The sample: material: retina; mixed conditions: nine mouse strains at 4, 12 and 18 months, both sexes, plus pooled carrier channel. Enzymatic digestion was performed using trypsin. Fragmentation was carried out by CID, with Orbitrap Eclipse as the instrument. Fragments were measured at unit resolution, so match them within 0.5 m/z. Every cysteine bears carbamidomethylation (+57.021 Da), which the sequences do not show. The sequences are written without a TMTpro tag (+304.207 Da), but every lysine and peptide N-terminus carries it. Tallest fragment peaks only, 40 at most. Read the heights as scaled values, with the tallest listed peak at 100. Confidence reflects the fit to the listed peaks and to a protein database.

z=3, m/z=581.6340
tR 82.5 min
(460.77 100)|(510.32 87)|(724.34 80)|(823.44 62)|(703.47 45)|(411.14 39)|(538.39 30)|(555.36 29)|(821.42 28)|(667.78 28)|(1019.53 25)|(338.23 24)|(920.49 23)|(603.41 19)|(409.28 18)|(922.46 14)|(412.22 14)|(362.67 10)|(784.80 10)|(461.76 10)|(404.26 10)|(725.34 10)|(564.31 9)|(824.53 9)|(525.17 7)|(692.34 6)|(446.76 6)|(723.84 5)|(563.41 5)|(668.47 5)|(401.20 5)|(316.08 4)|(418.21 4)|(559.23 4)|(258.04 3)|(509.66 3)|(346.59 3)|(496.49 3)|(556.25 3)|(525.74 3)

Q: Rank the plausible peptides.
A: VCQEVVWEAYR [confident]

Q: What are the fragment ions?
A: y2+ (338.23) | y5++ (362.67) | b1+ (404.26) | y3+ (409.28) | b4++ (411.14) | b5++ (460.77) | b6++ (510.32) | y4+ (538.39) | b2+ (564.31) | b7++ (603.41) | b8++ (667.78) | b3+ (692.34) | b9++ (703.47) | y5+ (724.34) | y5+ 13C (725.34) | b10++ (784.80) | b4+ (821.42) | y6+ (823.44) | y6+ 13C (824.53) | b5+ (920.49) | y7+ (922.46) | b6+ (1019.53)

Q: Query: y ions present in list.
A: y2, y3, y4, y5, y6 and y7.

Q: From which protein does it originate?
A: Interphotoreceptor matrix proteoglycan 1 (Impg1, Q8R1W8), residues 100 to 110.

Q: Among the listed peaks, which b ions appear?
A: b1, b2, b3, b4, b5, b6, b7, b8, b9 and b10.

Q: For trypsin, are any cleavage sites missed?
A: Zero.